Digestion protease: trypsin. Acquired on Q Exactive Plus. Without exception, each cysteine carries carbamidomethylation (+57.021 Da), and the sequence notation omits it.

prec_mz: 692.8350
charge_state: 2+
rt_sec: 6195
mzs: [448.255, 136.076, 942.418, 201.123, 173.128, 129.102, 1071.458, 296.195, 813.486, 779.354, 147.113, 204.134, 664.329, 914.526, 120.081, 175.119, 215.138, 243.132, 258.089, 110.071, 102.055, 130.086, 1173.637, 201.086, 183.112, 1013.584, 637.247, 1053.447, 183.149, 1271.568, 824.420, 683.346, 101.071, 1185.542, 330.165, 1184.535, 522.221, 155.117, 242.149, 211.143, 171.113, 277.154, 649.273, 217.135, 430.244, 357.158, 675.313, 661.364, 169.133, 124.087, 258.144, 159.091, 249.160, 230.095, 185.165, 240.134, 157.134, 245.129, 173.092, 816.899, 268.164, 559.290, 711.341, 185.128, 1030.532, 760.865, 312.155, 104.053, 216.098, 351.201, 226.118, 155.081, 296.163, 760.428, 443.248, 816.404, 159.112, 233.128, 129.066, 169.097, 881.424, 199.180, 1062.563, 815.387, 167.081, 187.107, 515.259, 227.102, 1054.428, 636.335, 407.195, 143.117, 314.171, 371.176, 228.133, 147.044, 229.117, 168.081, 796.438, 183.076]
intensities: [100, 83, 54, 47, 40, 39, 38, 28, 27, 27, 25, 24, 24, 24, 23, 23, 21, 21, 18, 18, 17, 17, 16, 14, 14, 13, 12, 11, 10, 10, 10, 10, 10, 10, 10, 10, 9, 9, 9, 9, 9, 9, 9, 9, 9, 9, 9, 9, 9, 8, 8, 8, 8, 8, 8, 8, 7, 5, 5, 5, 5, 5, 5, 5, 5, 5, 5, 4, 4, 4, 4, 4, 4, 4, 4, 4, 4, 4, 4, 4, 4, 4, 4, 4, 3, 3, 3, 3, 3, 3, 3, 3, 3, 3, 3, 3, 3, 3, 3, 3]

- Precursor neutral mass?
  From (m/z − 1.00728) × 2 we get 1383.655 Da.

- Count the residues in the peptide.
  12 amino acid residues.

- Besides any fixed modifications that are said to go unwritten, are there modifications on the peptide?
  No, nothing to report.

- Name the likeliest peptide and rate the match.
  LSIEYDSEPFGK - 99%

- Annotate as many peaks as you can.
  E immonium 102.055
F immonium 120.081
y1-H2O 129.102
y1-NH3 130.086
Y immonium 136.076
y1 147.113
a2 173.128
b2-H2O 183.112
y2-NH3 187.107
b2 201.123
y2 204.134
internal IE-CO 215.138
internal PF-CO 217.135
internal EP 227.102
internal IE 243.132
internal PF 245.129
b3-H2O 296.195
internal SIE-H2O 312.155
internal SIE 330.165
y3 351.201
y4-H2O 430.244
b4 443.248
y4 448.255
y5-H2O 559.290
y6 664.329
y7 779.354
y8 942.418
y9-H2O 1053.447
y9-NH3 1054.428
y9 1071.458
y10 1184.535
y10+i 1185.542
y11 1271.568

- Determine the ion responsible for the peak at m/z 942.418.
  You are looking at y8 at m/z 942.418, which corresponds to the last 8 residues (YDSEPFGK), charge 1+.

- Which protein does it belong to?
  Cryptochrome-1 (Cry1, P97784), residues 96 to 107.

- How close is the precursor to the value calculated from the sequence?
  We calculate m/z 692.8352, so the error is -0.3 ppm.

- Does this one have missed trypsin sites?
  Zero.